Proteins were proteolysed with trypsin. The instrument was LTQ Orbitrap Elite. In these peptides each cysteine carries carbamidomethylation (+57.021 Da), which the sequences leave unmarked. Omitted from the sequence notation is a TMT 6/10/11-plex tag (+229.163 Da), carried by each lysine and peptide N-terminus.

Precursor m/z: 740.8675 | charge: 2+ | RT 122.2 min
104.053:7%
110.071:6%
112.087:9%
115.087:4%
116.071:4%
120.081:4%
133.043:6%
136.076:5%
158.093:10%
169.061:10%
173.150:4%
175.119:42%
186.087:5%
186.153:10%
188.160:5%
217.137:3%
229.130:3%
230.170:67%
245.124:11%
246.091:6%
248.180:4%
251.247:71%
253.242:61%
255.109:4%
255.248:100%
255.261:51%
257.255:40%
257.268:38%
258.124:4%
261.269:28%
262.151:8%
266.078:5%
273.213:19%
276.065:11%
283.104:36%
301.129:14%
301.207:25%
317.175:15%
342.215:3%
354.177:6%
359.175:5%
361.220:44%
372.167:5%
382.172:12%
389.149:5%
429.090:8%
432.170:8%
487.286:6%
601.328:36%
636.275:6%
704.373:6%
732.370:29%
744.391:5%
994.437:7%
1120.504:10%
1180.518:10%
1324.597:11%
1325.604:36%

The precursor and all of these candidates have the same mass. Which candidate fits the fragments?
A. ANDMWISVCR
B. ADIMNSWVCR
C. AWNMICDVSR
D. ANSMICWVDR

Answer: C
Count the b and y ions that match: 3 for A, 3 for B, 11 for C and 3 for D.

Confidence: confident
Interpreted peaks:
104.053  imm M
112.087  imm R-NH3
133.043  imm C(cam)
158.093  y1-NH3
175.119  y1
230.170  whole tag
245.124  y2-NH3
262.151  y2
273.213  a1
301.207  b1
359.175  internal NMI
361.220  y3
389.149  internal ICD
432.170  internal WNM
487.286  b2
601.328  b3
636.275  y5
704.373  a4
732.370  b4
994.437  y8
1120.504  b7
1180.518  y9